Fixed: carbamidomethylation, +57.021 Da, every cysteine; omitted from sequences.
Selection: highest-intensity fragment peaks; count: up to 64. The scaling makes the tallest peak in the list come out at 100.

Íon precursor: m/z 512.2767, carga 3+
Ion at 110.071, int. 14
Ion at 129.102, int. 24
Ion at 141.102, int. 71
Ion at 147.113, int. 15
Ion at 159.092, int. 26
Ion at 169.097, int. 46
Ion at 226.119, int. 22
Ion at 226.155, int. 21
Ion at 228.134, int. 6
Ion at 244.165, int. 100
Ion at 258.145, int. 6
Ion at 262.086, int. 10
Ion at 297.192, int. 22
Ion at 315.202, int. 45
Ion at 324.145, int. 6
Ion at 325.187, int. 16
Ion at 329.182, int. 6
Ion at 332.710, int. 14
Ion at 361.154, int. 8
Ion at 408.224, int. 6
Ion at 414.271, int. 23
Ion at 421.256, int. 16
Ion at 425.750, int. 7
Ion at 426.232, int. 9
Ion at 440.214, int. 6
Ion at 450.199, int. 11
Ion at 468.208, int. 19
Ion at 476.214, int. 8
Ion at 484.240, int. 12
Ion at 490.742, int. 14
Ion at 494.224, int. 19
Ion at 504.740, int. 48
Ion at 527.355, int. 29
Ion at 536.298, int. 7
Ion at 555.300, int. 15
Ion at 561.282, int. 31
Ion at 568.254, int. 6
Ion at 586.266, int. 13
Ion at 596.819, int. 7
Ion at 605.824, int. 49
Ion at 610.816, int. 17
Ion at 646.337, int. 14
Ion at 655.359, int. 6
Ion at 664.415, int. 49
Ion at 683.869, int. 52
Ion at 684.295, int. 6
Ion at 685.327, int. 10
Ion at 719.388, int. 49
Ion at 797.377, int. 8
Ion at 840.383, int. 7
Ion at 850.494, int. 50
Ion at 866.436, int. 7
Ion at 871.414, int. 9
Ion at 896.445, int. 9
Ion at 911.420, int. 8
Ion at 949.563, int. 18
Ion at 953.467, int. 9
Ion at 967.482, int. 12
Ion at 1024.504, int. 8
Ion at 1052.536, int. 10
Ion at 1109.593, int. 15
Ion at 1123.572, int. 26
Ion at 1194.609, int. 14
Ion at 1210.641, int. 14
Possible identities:
1) PAGVTCVWHIVAPK	0.99
Mods: only the fixed ones
Chemical formula: C71H111N19O17S
Calculated mass: 1533.8126 Da
Cleavages seen: 13 of 13
Species: Homo sapiens
Order taken from the database: none
Peak annotations:
244.165 → y2
141.102 → a2
683.869 → y12(2+)
850.494 → y7
605.824 → y10(2+)
719.388 → y13(2+)
664.415 → y6
504.740 → b9(2+)
169.097 → b2
315.202 → y3
561.282 → b10(2+)
527.355 → y5
159.092 → W immonium
129.102 → y1-18
414.271 → y4
226.119 → b3
297.192 → y3-18
226.155 → y2-18
949.563 → y8
610.816 → b11(2+)
325.187 → b4
421.256 → int. HIVA
555.300 → y9(2+)
147.113 → y1
1109.593 → y9
332.710 → y6(2+)
646.337 → b12(2+)
1210.641 → y10
110.071 → H immonium
586.266 → b6
262.086 → int. TC
685.327 → b7
871.414 → b8
426.232 → b5
361.154 → int. VTC
536.298 → int. VWHI
425.750 → y7(2+)
596.819 → y10-18(2+)
408.224 → b5-18
324.145 → int. WH
329.182 → int. AGVT
568.254 → b6-18
228.134 → int. AGV
655.359 → y11(2+)
258.145 → int. GVT

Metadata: The sample was obtained from Homo sapiens. Experimental condition: material: intervertebral disc; extract: 4M guanidine hydrochloride extract, tryptic peptides; fraction: high pH reversed-phase fraction 2. Protease: trypsin. MS instrument: Orbitrap Fusion Lumos | fragmentation: HCD.